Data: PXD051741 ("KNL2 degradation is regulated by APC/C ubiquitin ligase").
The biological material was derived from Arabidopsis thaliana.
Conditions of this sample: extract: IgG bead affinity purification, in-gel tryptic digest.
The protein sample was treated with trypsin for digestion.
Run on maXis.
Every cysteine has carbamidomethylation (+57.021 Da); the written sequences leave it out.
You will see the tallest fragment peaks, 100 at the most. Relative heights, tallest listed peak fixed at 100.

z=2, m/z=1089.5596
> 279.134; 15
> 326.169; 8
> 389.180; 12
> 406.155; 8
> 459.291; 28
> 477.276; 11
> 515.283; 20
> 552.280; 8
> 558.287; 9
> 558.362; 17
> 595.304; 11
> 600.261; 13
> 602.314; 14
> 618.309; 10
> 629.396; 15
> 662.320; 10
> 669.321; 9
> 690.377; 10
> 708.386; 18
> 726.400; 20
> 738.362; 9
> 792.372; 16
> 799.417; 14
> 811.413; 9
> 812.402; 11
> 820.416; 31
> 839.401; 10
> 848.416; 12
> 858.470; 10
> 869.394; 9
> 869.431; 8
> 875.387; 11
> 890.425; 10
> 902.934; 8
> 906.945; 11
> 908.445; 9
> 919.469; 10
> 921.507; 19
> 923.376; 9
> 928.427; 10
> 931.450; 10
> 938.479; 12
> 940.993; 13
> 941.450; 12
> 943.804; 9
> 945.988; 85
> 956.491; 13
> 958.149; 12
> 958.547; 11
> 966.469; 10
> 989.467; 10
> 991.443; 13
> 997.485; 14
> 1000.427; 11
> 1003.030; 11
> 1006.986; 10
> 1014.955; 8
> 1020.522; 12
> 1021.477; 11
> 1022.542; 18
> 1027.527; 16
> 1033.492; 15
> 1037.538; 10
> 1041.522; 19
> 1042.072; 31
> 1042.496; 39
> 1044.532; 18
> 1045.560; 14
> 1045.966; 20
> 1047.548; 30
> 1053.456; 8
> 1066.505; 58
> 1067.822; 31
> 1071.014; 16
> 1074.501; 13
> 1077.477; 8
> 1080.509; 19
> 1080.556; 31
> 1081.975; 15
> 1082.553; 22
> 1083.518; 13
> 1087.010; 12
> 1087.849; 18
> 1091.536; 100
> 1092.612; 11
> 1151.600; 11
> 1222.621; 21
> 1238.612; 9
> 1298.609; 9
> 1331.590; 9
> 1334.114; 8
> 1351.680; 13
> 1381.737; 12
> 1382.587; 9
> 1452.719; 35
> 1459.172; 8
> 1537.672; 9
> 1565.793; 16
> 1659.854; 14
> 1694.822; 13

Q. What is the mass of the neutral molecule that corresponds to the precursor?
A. A neutral mass of 2177.105 Da follows from (m/z − 1.00728) × 2.

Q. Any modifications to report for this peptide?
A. No, none.

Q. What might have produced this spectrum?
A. SSLPVELTEAETEYAVNVVK 99%

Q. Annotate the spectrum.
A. 945.988 = y17++, 1452.719 = y13, 1080.556 = parent-H2O++, 459.291 = y4, 1222.621 = y11, 726.400 = b7, 921.507 = y8, 1022.542 = y9, 708.386 = b7-H2O, 558.362 = y5, 1565.793 = y14, 1027.527 = b10, 629.396 = y6, 1694.822 = y15, 956.491 = b9, 1351.680 = y12, 938.479 = b9-H2O, 595.304 = b6-H2O, 1151.600 = y10, 839.401 = y15-NH3++, 1037.538 = y19-NH3++, 326.169 = int(PVE)

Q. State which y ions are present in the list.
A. y4, y5, y6, y8, y9, y10, y11, y12, y13, y14, y15 and y17.